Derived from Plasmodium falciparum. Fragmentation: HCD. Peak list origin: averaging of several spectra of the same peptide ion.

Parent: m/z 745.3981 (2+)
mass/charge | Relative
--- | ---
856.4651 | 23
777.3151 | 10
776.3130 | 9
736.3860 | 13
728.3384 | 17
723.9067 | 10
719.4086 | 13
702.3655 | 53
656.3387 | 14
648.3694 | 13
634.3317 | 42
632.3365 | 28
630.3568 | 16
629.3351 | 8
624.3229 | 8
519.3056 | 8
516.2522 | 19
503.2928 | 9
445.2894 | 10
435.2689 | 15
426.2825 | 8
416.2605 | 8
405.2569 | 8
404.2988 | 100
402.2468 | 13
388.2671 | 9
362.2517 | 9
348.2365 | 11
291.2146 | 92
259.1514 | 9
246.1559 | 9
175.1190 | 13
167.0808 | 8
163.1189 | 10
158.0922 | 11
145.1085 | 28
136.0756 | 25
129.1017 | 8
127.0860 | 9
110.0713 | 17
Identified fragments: immonium H 110.0713; tag ion 145.1085; b1 259.1514; y1 291.2146; y2 404.2988; b3 519.3056; y4-H2O 630.3568; b4 634.3317; y4 648.3694; y5 719.4086; precursor-H2O^2 736.3860; y6 856.4651
Hits:
* (+144.10)-NLFDHAEDIK(+144.10): 0.99
Mods: an iTRAQ 4-plex tag on the N-terminus and an iTRAQ 4-plex tag on K10 | Calculated monoisotopic mass: 1488.7816 Da | Share of listed intensity explained: 50% | Bonds covered: 7 of 9 | Order taken from the database: L2-F3, E7-D8